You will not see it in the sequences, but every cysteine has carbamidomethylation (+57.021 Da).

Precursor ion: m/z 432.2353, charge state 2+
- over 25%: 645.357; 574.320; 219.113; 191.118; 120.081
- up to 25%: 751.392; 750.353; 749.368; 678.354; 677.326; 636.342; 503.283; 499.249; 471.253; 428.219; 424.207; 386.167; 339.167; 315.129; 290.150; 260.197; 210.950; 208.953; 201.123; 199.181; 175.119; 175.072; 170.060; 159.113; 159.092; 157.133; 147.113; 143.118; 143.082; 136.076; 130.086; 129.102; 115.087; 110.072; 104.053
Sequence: AFAAGADIK
Probability correct: 0.98
Also possible: n/a
Molecular formula: C39H62N10O12
Error: +1.4 ppm
Bonds covered: 5 of 8
Measured neutral mass: 862.456 Da
Residues whose order the peaks leave open: A1-F2, G5-D7
Labelled peaks: internal-AA-CO (115.087) | immonium F (120.081) | y1-H2O (129.102) | y1-NH3 (130.086) | internal-AA (143.082) | y1 (147.113) | a2 (191.118) | b2 (219.113) | y2 (260.197) | b3 (290.150) | internal-AGAD (315.129) | y5 (503.283) | y6 (574.320) | y7 (645.357)

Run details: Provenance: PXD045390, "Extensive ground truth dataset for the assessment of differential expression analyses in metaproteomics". Proteins were cut into peptides with trypsin. Instrument used: Orbitrap Exploris 480. Fragmentation used: HCD.